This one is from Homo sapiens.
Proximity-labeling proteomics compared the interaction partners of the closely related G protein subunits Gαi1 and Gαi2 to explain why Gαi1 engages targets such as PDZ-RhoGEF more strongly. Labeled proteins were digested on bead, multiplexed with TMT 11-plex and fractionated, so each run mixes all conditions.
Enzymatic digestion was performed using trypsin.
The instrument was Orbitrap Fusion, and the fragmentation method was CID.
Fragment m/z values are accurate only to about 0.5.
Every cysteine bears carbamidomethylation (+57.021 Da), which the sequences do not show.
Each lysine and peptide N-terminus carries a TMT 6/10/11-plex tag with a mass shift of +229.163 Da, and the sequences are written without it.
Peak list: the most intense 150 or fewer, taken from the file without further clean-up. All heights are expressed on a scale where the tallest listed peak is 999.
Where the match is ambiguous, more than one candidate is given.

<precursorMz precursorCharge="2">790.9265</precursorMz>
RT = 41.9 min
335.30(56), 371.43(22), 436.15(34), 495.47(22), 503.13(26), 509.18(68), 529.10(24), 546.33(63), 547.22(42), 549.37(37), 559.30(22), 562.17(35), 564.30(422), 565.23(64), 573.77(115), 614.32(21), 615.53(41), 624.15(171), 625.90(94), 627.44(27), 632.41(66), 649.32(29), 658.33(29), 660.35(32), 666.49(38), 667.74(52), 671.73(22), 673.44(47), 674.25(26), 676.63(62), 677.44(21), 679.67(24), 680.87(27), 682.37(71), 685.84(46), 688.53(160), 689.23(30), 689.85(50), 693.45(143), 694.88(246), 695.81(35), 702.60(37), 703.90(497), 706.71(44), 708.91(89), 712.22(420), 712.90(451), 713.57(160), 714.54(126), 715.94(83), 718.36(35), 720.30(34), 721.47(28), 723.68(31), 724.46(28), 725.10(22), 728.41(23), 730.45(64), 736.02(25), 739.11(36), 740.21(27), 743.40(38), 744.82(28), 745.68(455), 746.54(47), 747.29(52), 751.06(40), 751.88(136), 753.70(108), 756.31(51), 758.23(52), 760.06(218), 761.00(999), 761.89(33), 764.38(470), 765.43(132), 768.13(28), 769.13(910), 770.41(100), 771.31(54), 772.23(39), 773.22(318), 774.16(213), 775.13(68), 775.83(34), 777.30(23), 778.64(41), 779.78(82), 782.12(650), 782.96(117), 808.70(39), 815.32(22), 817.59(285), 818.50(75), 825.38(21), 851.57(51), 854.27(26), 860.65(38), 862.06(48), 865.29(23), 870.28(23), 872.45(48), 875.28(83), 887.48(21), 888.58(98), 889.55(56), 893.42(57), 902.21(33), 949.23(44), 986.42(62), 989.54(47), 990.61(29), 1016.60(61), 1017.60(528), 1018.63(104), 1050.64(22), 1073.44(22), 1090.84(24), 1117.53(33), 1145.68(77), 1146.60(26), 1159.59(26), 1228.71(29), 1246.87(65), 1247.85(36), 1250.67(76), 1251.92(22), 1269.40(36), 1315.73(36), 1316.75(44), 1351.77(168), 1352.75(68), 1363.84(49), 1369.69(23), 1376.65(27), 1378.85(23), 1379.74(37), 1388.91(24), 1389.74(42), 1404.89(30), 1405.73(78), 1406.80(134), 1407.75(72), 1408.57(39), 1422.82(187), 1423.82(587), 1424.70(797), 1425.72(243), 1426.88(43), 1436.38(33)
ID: TKEAEQTCR
How sure: 99%
Mods: only the fixed ones
Chemical formula: C59[13C]8H115N17[15N]2O22S
Calculated monoisotopic mass: 1579.8394 Da
Matched intensity: 29%
Bond coverage: 8 of 8
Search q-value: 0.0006
Source protein: Nuclear mitotic apparatus protein 1 (NUMA1, Q14980)
Order taken from the database: none
Identified fragments: 782.12: prec-H2O^2+; 1017.60: b5; 703.90: b8^2+; 764.38: y6; 564.30: y4; 817.59: b3; 624.15: b7^2+; 688.53: b2; 693.45: y5; 1406.80: b8; 765.43: y6 isotope; 1018.63: b5 isotope; 888.58: b4; 625.90: y8^2+; 1145.68: b6; 1250.67: y8; 818.50: b3 isotope; 1407.75: b8 isotope; 565.23: y4 isotope; 546.33: y4-H2O; 893.42: y7; 889.55: b4 isotope; 1389.74: b8-NH3; 436.15: y3; 1228.71: b7-H2O; 1146.60: b6 isotope